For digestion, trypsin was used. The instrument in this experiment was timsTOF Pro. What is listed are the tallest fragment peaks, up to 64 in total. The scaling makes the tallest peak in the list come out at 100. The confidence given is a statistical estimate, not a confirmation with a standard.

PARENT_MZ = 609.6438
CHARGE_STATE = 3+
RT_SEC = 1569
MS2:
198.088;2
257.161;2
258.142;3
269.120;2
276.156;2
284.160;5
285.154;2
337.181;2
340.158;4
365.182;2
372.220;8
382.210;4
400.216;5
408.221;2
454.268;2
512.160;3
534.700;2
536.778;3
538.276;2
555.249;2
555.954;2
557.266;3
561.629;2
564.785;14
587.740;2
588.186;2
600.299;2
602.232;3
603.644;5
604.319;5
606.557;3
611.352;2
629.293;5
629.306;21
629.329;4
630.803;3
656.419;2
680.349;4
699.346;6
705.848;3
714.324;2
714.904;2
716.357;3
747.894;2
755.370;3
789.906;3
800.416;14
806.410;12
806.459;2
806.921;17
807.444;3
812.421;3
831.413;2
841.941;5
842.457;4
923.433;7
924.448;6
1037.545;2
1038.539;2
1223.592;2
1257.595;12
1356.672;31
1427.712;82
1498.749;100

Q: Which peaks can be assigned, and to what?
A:
276.156: y2
800.416: y7
564.785: y10^2
1257.595: y11
629.306: y11^2
1356.672: y12
1427.712: y13
1498.749: y14
806.410: y15^2
841.941: y16^2
561.629: y16^3
400.216: b5
258.142: y2-H2O
705.848: y13-NH3^2
198.088: b3-H2O
382.210: b5-H2O
603.644: precursor-H2O^3

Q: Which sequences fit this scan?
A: GSALAAVEGRDPQIGEEK (confident, 99%)